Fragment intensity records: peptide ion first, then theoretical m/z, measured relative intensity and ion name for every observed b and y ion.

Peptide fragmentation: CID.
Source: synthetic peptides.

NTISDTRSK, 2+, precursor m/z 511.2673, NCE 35
216.098	23	b_2
234.145	3	y_2
329.182	16	b_3
347.180	1	y_6²⁺
390.246	1	y_3
394.698	1	b_7²⁺
403.722	34	y_7²⁺
416.214	4	b_4
454.246	14	y_8²⁺
491.294	38	y_4
531.241	5	b_5
606.321	16	y_5
693.353	100	y_6
788.390	8	b_7
806.437	47	y_7
875.422	3	b_8

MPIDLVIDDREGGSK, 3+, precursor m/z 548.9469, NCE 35
229.101	3	b_2
234.145	1	y_2
317.169	6	y_6²⁺
342.185	7	b_3
348.188	3	y_4
374.683	36	y_7²⁺
432.196	6	y_8²⁺
457.212	5	b_4
477.230	3	y_5
488.738	8	y_9²⁺
538.273	10	y_10²⁺
570.296	3	b_5
584.805	5	b_10²⁺
594.815	11	y_11²⁺
633.331	4	y_6
649.326	3	b_11²⁺
652.328	28	y_12²⁺
669.364	5	b_6
677.837	1	b_12²⁺
706.348	4	b_13²⁺
708.870	38	y_13²⁺
748.358	6	y_7
749.864	4	b_14²⁺
757.396	100	y_14²⁺
863.385	2	y_8
897.475	7	b_8
976.469	2	y_9

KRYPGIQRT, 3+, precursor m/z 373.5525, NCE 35
202.616	5	y_3²⁺
259.158	10	y_4²⁺
273.163	3	b_4²⁺
276.167	8	y_2
285.203	3	b_2
301.674	5	b_5²⁺
336.195	44	y_6²⁺
358.216	31	b_6²⁺
404.225	100	y_3
417.727	7	y_7²⁺
448.267	3	b_3
495.778	26	y_8²⁺
500.296	10	b_8²⁺
517.309	20	y_4
574.331	15	y_5
602.341	2	b_5

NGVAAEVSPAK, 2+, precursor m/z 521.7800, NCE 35
172.072	3	b_2
271.140	44	b_3
315.203	10	y_3
315.676	1	y_6²⁺
342.177	11	b_4
402.235	21	y_4
413.214	4	b_5
436.248	3	y_9²⁺
501.303	7	y_5
542.257	3	b_6
630.346	11	y_6
641.325	12	b_7
701.383	24	y_7
728.357	7	b_8
772.420	100	y_8
871.488	4	y_9
896.447	2	b_10

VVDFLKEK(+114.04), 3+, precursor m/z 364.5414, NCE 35
199.144	26	b_2
261.156	4	y_1
314.171	2	b_3
316.192	1	y_4²⁺
351.713	1	b_6²⁺
390.198	18	y_2
447.240	100	y_6²⁺
461.239	3	b_4
496.774	32	y_7²⁺
518.293	20	y_3
574.324	3	b_5
631.377	27	y_4
778.446	3	y_5

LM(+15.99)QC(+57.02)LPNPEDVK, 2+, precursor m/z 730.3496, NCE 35
246.181	6	y_2
261.127	5	b_2
361.208	3	y_3
389.185	4	b_3
490.251	1	y_4
549.216	10	b_4
587.304	32	y_5
600.290	13	y_10²⁺
662.300	40	b_5
673.808	10	y_11²⁺
701.346	5	y_6
759.353	1	b_6
798.399	100	y_7
873.396	18	b_7
911.483	19	y_8
1071.514	15	y_9
1099.491	5	b_9
1199.573	24	y_10
1214.518	14	b_10
1313.586	8	b_11

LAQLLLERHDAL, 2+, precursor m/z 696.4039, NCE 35
313.187	10	b_3
426.271	8	b_4
427.230	2	y_7²⁺
455.225	6	y_4
537.825	10	b_9²⁺
539.355	15	b_5
540.314	4	y_9²⁺
595.338	100	b_10²⁺
604.343	15	y_10²⁺
611.326	18	y_5
630.857	77	b_11²⁺
639.862	25	y_11²⁺
652.439	7	b_6
740.369	23	y_6
781.482	4	b_7
853.453	32	y_7
937.583	15	b_8
966.537	27	y_8
1074.642	6	b_9
1079.621	11	y_9
1207.679	1	y_10

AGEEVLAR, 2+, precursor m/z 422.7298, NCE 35
129.066	6	b_2
175.119	15	y_1
229.658	1	y_4²⁺
246.156	52	y_2
258.108	18	b_3
359.240	100	y_3
387.151	32	b_4
458.309	56	y_4
486.219	36	b_5
587.351	51	y_5
599.304	24	b_6
670.341	10	b_7
716.394	11	y_6
773.415	8	y_7

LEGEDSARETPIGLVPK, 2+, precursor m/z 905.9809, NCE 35
343.234	7	y_3
456.318	1	y_4
513.340	6	y_5
544.225	2	b_5
593.273	2	b_11²⁺
626.424	3	y_6
634.372	15	y_12²⁺
649.815	3	b_12²⁺
678.326	23	b_13²⁺
691.886	9	y_13²⁺
723.476	15	y_7
734.868	31	b_14²⁺
756.407	5	y_14²⁺
784.402	19	b_15²⁺
824.524	5	y_8
832.928	4	b_16²⁺
849.439	5	y_16²⁺
858.395	3	b_8
953.567	3	y_9
987.438	6	b_9
1088.485	14	b_10
1109.668	1	y_10
1180.705	2	y_11
1267.737	3	y_12
1298.622	8	b_12
1355.644	5	b_13
1468.728	14	b_14
1567.796	97	b_15
1568.828	100	y_15

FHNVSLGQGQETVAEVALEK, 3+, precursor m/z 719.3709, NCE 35
276.155	2	y_2
285.135	4	b_2
389.239	11	y_3
399.178	3	b_3
442.225	6	b_8²⁺
460.277	18	y_4
470.735	4	b_9²⁺
480.274	3	y_9²⁺
498.246	9	b_4
534.765	16	b_10²⁺
544.795	4	y_10²⁺
559.345	14	y_5
585.278	8	b_5
599.286	33	b_11²⁺
608.825	7	y_11²⁺
637.335	6	y_12²⁺
649.810	26	b_12²⁺
688.388	34	y_6
698.362	20	b_6
699.344	46	b_13²⁺
701.365	21	y_13²⁺
729.875	4	y_14²⁺
734.863	13	b_14²⁺
755.383	5	b_7
759.425	100	y_7
786.417	8	y_15²⁺
799.384	15	b_15²⁺
829.933	11	y_16²⁺
848.918	13	b_16²⁺
858.493	25	y_8
879.468	2	y_17²⁺
883.442	14	b_8
884.437	27	b_17²⁺
936.489	3	y_18²⁺
940.464	11	b_9
959.541	30	y_9
1005.500	15	b_19²⁺
1068.522	5	b_10
1088.583	16	y_10
1197.565	5	b_11
1216.642	2	y_11
1273.663	5	y_12

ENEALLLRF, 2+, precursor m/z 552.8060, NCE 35
166.086	14	y_1
244.093	5	b_2
322.187	73	y_2
366.742	3	y_6²⁺
373.135	6	b_3
431.263	3	y_7²⁺
435.271	75	y_3
444.173	6	b_4
470.267	100	b_8²⁺
488.285	6	y_8²⁺
548.355	49	y_4
661.440	36	y_5
670.341	12	b_6
732.477	20	y_6
783.425	14	b_7
861.519	10	y_7
939.526	26	b_8

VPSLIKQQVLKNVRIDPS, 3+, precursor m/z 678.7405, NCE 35
203.103	9	y_2
383.745	3	b_7²⁺
397.245	3	b_4
447.774	2	b_8²⁺
464.764	2	y_8²⁺
510.329	5	b_5
521.306	2	y_9²⁺
553.850	2	b_10²⁺
587.315	5	y_5
617.898	5	b_11²⁺
634.870	5	y_11²⁺
638.424	3	b_6
686.383	2	y_6
698.899	7	y_12²⁺
762.946	24	y_13²⁺
800.426	19	y_7
802.504	3	b_14²⁺
819.489	33	y_14²⁺
859.046	5	b_15²⁺
876.031	16	y_15²⁺
894.541	3	b_8
916.559	100	b_16²⁺
919.547	60	y_16²⁺
928.521	9	y_8
968.073	19	y_17²⁺
993.609	5	b_9
1041.605	7	y_9
1106.693	5	b_10